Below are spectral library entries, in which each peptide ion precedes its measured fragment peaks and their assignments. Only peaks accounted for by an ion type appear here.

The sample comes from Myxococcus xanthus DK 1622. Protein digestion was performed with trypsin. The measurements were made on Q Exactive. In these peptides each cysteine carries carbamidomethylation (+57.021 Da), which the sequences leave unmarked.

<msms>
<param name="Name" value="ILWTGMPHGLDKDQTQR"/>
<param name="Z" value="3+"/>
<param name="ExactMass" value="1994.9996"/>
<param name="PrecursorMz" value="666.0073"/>
<masses>159.092 175.119 199.181 207.124 227.175 235.119 270.124 272.175 288.134 300.172 303.177 327.145 345.155 404.226 520.251 530.773 532.284 599.303 638.824 647.310 647.829 713.348 741.858 775.406 783.372 783.876 792.383 876.419 876.914 885.423 890.432 941.963 1003.514 1060.538 1197.603 1294.650</masses>
<heights>96.2 18.9 92.2 9.9 31.1 19.5 4.4 8.9 7.8 6.9 4.8 13.2 14.7 4.4 4.8 5.6 32.5 27.7 21.2 11.7 100.0 9.7 45.7 26.2 4.7 6.4 76.9 11.7 17.2 82.4 17.4 10.7 10.3 40.3 9.7 38.1</heights>
<ion>"immonium W" "y1" "a2" "internal PH-CO" "b2" "internal PH" "internal WT-H2O" "internal LW-CO" "internal WT" "internal LW" "y2" "internal WTG-H2O" "internal WTG" "y3" "internal PHGLD" "y9++" "y4" "y10++" "y11-H2O++" "y5" "y11++" "y12++" "y13++" "y6" "y14-H2O++" "y14-NH3++" "y14++" "y15-H2O++" "y15-NH3++" "y15++" "y7" "y16++" "y8" "y9" "y10" "y11"</ion>
</msms>
Assignment confidence: high, 99%

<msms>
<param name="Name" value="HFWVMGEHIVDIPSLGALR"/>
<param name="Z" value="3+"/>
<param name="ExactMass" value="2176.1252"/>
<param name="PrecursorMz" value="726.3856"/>
<masses>159.092 171.114 175.119 185.093 185.130 185.166 201.124 213.160 251.151 257.140 285.134 357.221 471.218 512.726 569.274 570.287 667.315 676.314 713.432 826.516 887.384 941.544 947.013 1020.552 1024.455 1040.609 1153.712</masses>
<heights>10.0 13.7 40.3 13.0 5.4 13.0 12.8 12.3 5.8 50.2 67.6 6.2 9.8 65.8 15.2 6.3 12.2 31.6 100.0 50.0 33.7 50.9 14.8 13.0 12.8 65.7 20.6</heights>
<ion>"immonium W" "internal LG" "y1" "internal PS" "internal AL" "internal IV-CO" "internal SL" "internal IV" "internal HI" "a2" "b2" "y7++" "b3" "b8++" "b9++" "b4" "b11-H2O++" "b11++" "y7" "y8" "b7" "y9" "y17++" "y18++" "b8" "y10" "y11"</ion>
</msms>
Assignment confidence: high, 99%